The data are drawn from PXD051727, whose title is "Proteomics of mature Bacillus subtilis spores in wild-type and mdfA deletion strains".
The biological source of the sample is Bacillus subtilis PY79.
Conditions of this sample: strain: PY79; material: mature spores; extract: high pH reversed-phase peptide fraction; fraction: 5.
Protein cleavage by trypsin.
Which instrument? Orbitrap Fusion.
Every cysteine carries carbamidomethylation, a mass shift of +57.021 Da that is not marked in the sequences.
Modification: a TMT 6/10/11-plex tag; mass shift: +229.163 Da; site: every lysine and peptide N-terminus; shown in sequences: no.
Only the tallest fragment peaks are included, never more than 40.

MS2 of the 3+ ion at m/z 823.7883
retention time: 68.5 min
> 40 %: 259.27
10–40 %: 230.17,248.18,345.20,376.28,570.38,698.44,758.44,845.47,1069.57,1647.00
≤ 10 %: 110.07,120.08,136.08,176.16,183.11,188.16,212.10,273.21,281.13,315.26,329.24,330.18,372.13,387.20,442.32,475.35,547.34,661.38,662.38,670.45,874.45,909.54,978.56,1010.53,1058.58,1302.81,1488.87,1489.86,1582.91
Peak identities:
230.17  tag ion
329.24  b1
372.13  internal-PNC
376.28  y1
442.32  b2
547.34  y3
570.38  b3
661.38  y4
670.45  a4
698.44  b4
758.44  y5
845.47  y6
909.54  b6
1069.57  b7
Proposed sequence: VLQQPNCLEVTISPNGNK (confidence 0.99)
Formula: C101[13C]8H183N27[15N]2O33S; Calculated mass: 2468.3463 Da; Mass error: -1.3 ppm; Matched intensity: 43%; Taxon: Bacillus subtilis; Observed mass: 2468.343 Da; Residues the ladder does not order: P5-N6, L8-I12, G16-N17